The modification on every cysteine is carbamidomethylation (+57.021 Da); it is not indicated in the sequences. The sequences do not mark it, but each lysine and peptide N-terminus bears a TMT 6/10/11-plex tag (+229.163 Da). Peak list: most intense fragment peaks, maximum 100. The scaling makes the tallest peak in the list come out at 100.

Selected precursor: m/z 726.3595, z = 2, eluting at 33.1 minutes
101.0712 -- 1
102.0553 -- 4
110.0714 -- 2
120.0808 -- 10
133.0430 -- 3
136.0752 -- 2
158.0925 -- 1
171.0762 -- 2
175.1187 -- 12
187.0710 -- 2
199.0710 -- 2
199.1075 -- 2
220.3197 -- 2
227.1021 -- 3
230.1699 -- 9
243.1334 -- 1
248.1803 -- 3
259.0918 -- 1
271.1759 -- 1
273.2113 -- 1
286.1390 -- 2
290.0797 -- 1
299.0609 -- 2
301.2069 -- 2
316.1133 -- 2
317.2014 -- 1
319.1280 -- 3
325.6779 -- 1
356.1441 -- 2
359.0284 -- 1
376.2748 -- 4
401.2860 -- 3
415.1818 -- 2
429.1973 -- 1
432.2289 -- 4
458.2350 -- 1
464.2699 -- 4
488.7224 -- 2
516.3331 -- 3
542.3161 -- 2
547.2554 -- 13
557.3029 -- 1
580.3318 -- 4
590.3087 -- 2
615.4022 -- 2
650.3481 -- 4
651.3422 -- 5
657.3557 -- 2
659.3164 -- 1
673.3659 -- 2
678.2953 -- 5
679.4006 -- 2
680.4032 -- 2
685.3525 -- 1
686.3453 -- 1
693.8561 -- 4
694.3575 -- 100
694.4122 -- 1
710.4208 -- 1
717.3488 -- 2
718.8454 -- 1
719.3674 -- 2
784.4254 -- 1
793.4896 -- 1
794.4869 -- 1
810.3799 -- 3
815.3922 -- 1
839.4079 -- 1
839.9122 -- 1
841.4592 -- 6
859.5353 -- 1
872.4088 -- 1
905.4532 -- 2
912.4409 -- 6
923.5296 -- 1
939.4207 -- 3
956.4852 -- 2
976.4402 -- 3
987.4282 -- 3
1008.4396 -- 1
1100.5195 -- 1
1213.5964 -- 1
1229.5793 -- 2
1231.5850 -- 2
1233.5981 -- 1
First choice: SDDMPM(+15.99)ELLR [high, 90%]
Modifications: oxidation on M6
Theoretical neutral mass: 1450.6999 Da
Intensity explained: 55%
Measured neutral mass: 1450.704 Da
Residues whose order the peaks leave open: P5-E7
Annotated peaks:
175.1187,y1
401.2860,y3
905.4532,y7
317.2014,b1
432.2289,b2
547.2554,b3
678.2953,b4
158.0925,y1-NH3
271.1759,y2-NH3
710.4208,y6-CH4SO
841.4592,y7-CH4SO
956.4852,y8-CH4SO
987.4282,b7-CH4SO
1213.5964,b9-CH4SO
694.3575,precursor-CH4SO^2+
717.3488,precursor-H2O^2+
102.0553,E immonium
230.1699,tag ion

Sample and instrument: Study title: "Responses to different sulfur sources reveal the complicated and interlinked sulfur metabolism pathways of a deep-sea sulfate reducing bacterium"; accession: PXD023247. The sample under study is from Oceanidesulfovibrio marinus. Sample conditions: run type: fraction series; strain: CS1; material: cells. For digestion, trypsin was used. How were the spectra acquired? On Q Exactive Plus, using HCD.